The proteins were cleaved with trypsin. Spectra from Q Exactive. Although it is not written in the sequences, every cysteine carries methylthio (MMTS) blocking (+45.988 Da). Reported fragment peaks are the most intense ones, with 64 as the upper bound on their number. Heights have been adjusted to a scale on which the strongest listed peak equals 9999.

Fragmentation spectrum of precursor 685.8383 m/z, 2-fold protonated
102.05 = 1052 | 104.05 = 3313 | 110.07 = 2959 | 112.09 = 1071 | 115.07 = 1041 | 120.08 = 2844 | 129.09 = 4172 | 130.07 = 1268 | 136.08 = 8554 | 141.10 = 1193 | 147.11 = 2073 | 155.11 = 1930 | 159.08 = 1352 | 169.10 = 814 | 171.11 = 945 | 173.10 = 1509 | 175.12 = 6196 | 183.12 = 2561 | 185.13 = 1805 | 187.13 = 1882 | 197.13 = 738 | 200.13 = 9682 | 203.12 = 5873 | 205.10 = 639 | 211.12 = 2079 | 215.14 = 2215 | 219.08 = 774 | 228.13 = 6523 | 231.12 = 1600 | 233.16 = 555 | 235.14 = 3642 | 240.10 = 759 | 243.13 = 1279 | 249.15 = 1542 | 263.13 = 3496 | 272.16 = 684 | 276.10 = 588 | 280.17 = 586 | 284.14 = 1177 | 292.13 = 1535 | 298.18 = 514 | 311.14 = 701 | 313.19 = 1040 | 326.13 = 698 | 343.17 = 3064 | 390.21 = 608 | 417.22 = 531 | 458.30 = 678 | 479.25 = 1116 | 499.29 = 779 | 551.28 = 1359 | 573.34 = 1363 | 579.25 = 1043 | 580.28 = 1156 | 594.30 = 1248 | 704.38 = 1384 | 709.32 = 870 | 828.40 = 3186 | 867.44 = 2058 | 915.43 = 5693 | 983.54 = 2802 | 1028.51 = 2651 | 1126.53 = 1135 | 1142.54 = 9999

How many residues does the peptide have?
A total of 11 residues.

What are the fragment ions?
mz,ion
175.12,y1
417.22,y3
580.28,y4
828.40,y6
915.43,y7
1028.51,y8
228.13,b2
1126.53,y9-NH3
326.13,b3-NH3
112.09,R-NH3 immonium
120.08,F immonium
136.08,Y immonium

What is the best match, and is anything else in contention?
NLDLSTFYQNR
Probability correct: 99%

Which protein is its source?
Mitochondrial import receptor subunit TOM70 (TOMM70, F1NNH9), residues 124 to 134.

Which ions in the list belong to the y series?
y1, y3, y4, y6, y7 and y8.

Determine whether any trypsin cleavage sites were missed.
Missed cleavages: none.